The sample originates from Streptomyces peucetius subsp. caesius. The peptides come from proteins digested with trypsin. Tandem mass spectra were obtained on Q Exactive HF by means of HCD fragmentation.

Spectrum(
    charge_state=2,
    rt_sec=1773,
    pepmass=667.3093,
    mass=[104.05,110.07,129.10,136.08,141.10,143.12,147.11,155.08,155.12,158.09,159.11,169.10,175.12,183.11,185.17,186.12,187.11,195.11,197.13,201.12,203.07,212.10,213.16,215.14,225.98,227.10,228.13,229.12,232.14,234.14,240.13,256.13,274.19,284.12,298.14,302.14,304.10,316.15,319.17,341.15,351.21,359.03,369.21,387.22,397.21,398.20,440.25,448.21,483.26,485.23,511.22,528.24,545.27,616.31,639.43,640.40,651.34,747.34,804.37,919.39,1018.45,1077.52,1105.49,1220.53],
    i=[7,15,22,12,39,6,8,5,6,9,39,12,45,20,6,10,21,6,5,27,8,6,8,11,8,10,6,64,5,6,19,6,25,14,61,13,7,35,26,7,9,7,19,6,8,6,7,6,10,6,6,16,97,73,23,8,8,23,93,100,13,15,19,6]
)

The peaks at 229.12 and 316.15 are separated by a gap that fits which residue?
Between the peaks lies a gap of 87.03, matching serine (S), for which the residue mass is 87.03.

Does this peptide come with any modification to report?
Yes, namely deamidation on N5.

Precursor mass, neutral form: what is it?
Subtract 1.00728 from the m/z and multiply the result by 2: 1332.604 Da.

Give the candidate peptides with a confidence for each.
LDSVN[Deamidated]GMAPESGR
Confidence in the match: 99%
Could also be: -

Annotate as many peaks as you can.
imm M (104.05), internal AP-CO (141.10), y_1-NH3 (158.09), internal SV-CO (159.11), internal AP (169.10), y_1 (175.12), internal SV (187.11), a_2 (201.12), internal DS (203.07), internal PE (227.10), b_2 (229.12), y_2 (232.14), internal DSV-H2O (284.12), b_3-H2O (298.14), internal DSV (302.14), internal N[Deamidated]GM (304.10), b_3 (316.15), y_3 (319.17), b_4-H2O (397.21), y_4 (448.21), y_5-NH3 (528.24), y_5 (545.27), y_6 (616.31), y_7 (747.34), y_8 (804.37), y_9 (919.39), y_10 (1018.45), y_11 (1105.49), y_12 (1220.53)